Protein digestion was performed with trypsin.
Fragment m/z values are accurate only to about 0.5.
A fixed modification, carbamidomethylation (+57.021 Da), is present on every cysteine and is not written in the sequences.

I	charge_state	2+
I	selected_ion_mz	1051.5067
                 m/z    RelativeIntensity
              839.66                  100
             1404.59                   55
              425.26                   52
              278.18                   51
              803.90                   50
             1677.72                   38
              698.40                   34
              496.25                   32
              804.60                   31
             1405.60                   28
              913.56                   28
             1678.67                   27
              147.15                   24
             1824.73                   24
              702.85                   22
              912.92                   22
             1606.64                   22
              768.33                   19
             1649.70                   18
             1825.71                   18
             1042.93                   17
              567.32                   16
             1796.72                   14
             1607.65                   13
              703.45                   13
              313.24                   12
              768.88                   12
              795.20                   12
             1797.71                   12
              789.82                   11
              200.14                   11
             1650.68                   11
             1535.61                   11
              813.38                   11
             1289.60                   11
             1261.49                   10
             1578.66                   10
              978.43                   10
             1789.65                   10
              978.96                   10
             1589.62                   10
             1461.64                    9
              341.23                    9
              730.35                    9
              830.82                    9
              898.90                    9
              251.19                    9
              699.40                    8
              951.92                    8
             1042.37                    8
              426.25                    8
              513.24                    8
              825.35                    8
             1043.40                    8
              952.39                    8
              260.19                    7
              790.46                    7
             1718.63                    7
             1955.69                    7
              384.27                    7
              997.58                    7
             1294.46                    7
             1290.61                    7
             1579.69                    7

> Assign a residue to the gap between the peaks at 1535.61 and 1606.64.
Between the peaks lies a gap of 71.03, matching alanine (A), for which the residue mass is 71.04.

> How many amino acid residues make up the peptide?
Its length is 18 residues.

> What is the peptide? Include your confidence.
AKLAEQAERYEDMAAFMK (prob. 99%)

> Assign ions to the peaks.
147.15,y1
200.14,b2
260.19,y2-H2O
278.18,y2
313.24,b3
384.27,b4
425.26,y3
426.25,y3 13C
496.25,y4
513.24,b5
567.32,y5
698.40,y6
699.40,y6 13C
702.85,b12²⁺
768.33,b13²⁺
803.90,b14²⁺
813.38,y7
839.66,b15²⁺
912.92,b16²⁺
951.92,y16²⁺
978.43,b17²⁺
997.58,b9
1042.37,precursor-H2O²⁺
1261.49,y10
1289.60,b11
1290.61,b11 13C
1404.59,b12
1405.60,b12 13C
1461.64,y12
1535.61,b13
1589.62,y13
1606.64,b14
1607.65,b14 13C
1677.72,b15
1678.67,b15 13C
1718.63,y14
1789.65,y15
1824.73,b16
1825.71,b16 13C

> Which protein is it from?
14-3-3 protein sigma (SFN, P31947), residues 10 to 27.

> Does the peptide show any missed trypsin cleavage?
2 left uncut: after K2 and R9.